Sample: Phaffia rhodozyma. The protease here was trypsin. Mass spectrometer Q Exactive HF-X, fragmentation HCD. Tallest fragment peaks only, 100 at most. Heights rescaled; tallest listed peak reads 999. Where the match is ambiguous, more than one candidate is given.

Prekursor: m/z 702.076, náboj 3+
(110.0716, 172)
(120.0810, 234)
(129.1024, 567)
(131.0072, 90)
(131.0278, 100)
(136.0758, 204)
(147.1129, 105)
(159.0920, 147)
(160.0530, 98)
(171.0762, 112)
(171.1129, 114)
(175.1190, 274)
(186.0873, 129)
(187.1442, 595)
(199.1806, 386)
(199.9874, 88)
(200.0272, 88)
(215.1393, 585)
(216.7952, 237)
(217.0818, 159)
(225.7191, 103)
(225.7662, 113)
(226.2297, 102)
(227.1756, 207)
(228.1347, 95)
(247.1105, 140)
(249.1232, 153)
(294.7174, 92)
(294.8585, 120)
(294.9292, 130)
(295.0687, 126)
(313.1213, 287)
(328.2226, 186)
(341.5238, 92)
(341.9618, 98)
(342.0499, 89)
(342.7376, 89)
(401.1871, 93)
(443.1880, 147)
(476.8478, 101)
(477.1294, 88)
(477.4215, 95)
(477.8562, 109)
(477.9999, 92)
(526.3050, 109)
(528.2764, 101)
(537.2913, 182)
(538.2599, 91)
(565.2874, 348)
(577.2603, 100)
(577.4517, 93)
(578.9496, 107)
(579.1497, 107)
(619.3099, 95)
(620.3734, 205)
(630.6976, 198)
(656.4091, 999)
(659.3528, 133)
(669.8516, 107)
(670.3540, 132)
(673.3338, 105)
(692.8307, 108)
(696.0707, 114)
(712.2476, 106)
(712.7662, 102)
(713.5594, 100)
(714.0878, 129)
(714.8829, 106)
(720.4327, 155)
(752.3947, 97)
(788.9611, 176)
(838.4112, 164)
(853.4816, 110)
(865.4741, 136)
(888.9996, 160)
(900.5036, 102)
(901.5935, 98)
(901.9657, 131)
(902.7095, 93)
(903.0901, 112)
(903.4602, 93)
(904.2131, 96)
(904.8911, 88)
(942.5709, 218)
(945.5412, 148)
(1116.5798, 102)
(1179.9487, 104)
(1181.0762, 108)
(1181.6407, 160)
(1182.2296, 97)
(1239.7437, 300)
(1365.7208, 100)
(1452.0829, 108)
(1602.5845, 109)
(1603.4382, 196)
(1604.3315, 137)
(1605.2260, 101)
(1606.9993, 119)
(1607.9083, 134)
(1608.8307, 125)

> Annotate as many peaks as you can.
656.4091 = y6; 187.1442 = a2; 215.1393 = b2; 1239.7437 = y12; 175.1190 = y1; 942.5709 = y9; 620.3734 = y12++; 630.6976 = y18+++; 328.2226 = b3; 788.9611 = y15++; 110.0716 = imm(H); 888.9996 = y17++; 720.4327 = y14++; 945.5412 = y18++; 865.4741 = b8; 696.0707 = prec-H2O+++; 853.4816 = y16++; 752.3947 = b7

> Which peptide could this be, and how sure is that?
TLLAEHSLPTVGTKPVITAR
Confidence: firm, 99%